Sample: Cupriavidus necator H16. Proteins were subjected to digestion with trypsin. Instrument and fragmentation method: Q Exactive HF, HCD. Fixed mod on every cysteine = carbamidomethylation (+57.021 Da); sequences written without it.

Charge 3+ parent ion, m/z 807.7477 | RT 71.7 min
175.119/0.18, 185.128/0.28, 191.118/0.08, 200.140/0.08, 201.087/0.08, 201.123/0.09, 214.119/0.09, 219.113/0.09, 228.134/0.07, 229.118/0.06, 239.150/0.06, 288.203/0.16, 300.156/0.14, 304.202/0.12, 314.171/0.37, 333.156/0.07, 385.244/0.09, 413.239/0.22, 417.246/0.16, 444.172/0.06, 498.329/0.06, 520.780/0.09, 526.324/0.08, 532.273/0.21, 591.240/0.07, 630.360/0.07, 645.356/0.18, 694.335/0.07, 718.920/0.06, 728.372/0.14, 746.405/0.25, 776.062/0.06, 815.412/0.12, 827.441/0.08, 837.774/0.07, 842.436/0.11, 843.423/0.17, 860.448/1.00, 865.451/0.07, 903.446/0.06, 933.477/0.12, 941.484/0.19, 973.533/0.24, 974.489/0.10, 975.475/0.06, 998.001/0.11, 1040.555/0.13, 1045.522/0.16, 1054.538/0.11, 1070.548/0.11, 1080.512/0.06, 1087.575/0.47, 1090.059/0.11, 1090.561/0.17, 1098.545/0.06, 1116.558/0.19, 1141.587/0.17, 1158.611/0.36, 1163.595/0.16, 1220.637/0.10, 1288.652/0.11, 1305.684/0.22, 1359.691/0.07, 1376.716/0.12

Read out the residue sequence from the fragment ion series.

Taking the precursor at m/z 807.7477 with its charge of 3+, we get a neutral mass of 2420.221 Da.

y series, C-terminal end first, starting from the mass of water plus a proton (19.018):
y1 175.119: +156.101 = R
y2 288.203: +113.084 = L/I
y3 417.246: +129.043 = E
y4 532.273: +115.027 = D
y5 645.356: +113.083 = L/I
y6 746.405: +101.049 = T
y7 860.448: +114.043 = N
y8 973.533: +113.085 = L/I
y9 1087.575: +114.042 = N
y10 1158.611: +71.036 = A
y11 1305.684: +147.073 = F
y12 1376.716: +71.032 = A
From the last y ion to the whole peptide (MH+): 1044.51 = residues left unassigned

b series, N-terminal end first, starting from the mass of a proton (1.007):
b2 185.128: +184.121 = perhaps A + L/I (order unknown)
b3 314.171: +129.043 = E
b4 413.239: +99.068 = V
b5 526.324: +113.085 = L/I
b? 903.446: +377.122 = residues left unassigned
b? 974.489: +71.043 = A
b? 1045.522: +71.033 = A
b? 1116.558: +71.036 = A

These singly charged ions give only part of the sequence: [184.121 Da]EVL[377.122 Da]AAAFANLNTLDELR. Read L as L or I.

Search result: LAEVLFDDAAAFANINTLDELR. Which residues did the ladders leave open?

184.121 Da is LA, whose residues add up to 184.121.
377.122 Da is FDD, whose residues add up to 377.122.
Its calculated mass is 2420.222 Da, and the precursor gives 2420.221.

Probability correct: 99%
Peaks accounted for: y(1) 175.119 | b(2) 185.128 | internal AF-CO 191.118 | internal NI-CO 200.140 | internal AE 201.087 | internal EV-CO 201.123 | internal AAA 214.119 | internal AF 219.113 | internal NI 228.134 | internal EV 229.118 | y(2) 288.203 | internal AEV 300.156 | b(3) 314.171 | internal FAN 333.156 | a(4) 385.244 | b(4) 413.239 | y(3) 417.246 | a(5) 498.329 | b(5) 526.324 | y(4) 532.273 | y(5) 645.356 | y(6) 746.405 | y(7)-H2O 842.436 | y(7)-NH3 843.423 | y(7) 860.448 | b(8) 903.446 | y(8) 973.533 | b(9) 974.489 | b(10) 1045.522 | y(19)(2+) 1054.538 | y(9)-NH3 1070.548 | y(9) 1087.575 | b(11)-H2O 1098.545 | b(11) 1116.558 | y(10)-NH3 1141.587 | y(10) 1158.611 | y(11)-NH3 1288.652 | y(11) 1305.684 | y(12)-NH3 1359.691 | y(12) 1376.716